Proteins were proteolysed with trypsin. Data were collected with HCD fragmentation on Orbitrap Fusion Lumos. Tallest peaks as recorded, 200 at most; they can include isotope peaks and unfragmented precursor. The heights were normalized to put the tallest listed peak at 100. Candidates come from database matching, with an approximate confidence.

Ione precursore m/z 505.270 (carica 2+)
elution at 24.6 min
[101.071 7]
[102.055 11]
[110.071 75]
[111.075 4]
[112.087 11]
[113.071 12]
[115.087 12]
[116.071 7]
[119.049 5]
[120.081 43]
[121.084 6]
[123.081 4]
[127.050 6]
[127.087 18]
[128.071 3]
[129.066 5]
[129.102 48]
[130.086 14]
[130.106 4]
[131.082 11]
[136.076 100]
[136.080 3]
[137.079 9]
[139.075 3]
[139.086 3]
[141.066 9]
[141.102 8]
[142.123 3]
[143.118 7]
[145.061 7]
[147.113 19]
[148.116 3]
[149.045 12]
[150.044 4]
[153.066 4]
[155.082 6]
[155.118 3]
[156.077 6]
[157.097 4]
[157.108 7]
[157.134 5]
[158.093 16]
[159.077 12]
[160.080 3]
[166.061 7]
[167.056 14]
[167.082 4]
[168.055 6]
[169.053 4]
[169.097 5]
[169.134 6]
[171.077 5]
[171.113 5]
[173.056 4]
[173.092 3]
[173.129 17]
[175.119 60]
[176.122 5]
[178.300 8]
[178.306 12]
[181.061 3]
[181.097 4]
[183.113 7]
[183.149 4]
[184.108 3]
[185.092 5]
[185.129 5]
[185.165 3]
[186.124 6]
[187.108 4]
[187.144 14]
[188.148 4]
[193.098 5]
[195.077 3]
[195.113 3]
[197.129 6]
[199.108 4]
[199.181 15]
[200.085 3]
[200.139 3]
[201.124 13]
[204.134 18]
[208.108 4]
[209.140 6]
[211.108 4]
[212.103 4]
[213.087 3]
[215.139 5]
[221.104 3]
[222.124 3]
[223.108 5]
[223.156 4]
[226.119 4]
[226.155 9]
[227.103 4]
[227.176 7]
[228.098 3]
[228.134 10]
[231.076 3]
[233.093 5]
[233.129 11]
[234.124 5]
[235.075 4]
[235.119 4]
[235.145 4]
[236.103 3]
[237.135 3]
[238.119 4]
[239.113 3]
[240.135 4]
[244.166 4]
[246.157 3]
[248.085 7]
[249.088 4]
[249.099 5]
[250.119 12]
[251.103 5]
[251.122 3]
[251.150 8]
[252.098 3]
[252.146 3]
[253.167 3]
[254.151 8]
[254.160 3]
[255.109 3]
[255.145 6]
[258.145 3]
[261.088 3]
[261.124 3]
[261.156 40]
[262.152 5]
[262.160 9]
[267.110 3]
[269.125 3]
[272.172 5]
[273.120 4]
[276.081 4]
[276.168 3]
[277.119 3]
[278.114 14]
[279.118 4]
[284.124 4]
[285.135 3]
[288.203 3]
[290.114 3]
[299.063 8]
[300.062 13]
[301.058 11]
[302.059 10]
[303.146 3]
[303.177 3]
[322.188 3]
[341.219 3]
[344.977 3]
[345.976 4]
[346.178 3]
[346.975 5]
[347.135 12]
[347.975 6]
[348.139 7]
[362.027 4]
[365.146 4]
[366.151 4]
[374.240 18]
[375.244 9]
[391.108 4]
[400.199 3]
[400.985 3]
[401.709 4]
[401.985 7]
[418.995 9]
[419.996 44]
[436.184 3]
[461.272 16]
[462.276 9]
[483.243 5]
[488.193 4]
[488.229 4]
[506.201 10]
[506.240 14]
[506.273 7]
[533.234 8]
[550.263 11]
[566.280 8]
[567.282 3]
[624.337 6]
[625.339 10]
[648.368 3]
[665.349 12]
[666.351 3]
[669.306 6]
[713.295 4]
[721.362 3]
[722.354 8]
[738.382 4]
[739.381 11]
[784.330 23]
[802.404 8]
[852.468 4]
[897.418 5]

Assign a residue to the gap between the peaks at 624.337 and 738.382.
The gap amounts to 114.045; the matching residue is asparagine (N) at residue mass 114.043.

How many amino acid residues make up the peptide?
The peptide is 10 residues long.

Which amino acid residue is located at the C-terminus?
The residue is lysine (K).

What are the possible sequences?
GTINYSLGGK (99%)

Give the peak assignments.
129.102  y1-H2O
130.086  y1-NH3
130.106  y1-H2O iso1
131.082  a2
136.076  imm. Y
137.079  imm. Y iso1
141.066  b2-H2O
147.113  y1
148.116  y1 iso1
159.077  b2
160.080  b2 iso1
186.124  y2-H2O
187.108  y2-NH3
204.134  y2
228.134  int LGG
240.135  int SLG-H2O
244.166  a3
254.151  b3-H2O
258.145  int SLG
261.156  y3
262.160  y3 iso1
347.135  int NYS-H2O
365.146  int NYS
374.240  y4
375.244  y4 iso1
461.272  y5
462.276  y5 iso1
624.337  y6
738.382  y7

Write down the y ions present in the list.
y1, y2, y3, y4, y5, y6 and y7.

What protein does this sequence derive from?
Discoidal lipoprotein and beta-glucan binding protein (A0A7T1ND56), residues 3770 to 3779; the same sequence is also encoded elsewhere (other genes: 1).

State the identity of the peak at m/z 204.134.
m/z 204.134: y2, the last 2 residues (GK), charge 1+.